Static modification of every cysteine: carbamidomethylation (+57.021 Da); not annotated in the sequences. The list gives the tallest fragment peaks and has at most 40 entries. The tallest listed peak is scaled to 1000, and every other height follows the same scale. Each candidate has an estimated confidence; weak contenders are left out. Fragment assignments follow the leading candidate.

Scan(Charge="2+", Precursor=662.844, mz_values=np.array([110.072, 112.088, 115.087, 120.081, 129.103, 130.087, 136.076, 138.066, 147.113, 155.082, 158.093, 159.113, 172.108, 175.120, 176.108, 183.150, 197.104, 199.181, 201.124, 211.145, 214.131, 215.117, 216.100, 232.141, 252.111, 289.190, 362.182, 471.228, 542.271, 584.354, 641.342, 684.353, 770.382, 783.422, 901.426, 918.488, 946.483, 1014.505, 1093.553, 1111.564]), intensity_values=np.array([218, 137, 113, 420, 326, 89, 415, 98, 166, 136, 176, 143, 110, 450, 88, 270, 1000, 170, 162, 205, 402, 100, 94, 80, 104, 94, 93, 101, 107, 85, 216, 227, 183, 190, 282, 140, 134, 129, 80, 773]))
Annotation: y1 (175.120), y2 (232.141), y4 (542.271), y5 (641.342), y6 (770.382), y7 (901.426), y8 (1014.505), y9 (1111.564), b2 (214.131), b6 (684.353), b7 (783.422), b8 (946.483), b9 (1093.553), y1-NH3 (158.093), y2-NH3 (215.117), y3-NH3 (362.182), b2-NH3 (197.104), a8 (918.488), PL-CO internal (183.150), PL internal (211.145), PLME internal (471.228), imm. R-NH3 (112.088), imm. F (120.081), imm. Y (136.076)
Best candidate: GRPLMEVYFGR
Reliability: near certain, 99%
Alternatives: nothing close
Chemical formula: C60H93N17O15S
Monoisotopic mass: 1323.6758 Da
Matched intensity: 74%
Backbone bonds with an ion: 9 of 10
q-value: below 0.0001
From protein: MIF4G domain-containing protein (NCU07868, U9WGE0)
Taxon: Neurospora crassa

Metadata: Species sampled: Neurospora crassa. Conditions of this sample: strain: FGSC 2489; genotype: wild type; medium: Vogel's salts, pre-grown on 2% sucrose; treatment: D-xylose; dose: 2 mM; time: 2 minute. The enzyme used for digestion was trypsin. Mass spectrometer: Q Exactive.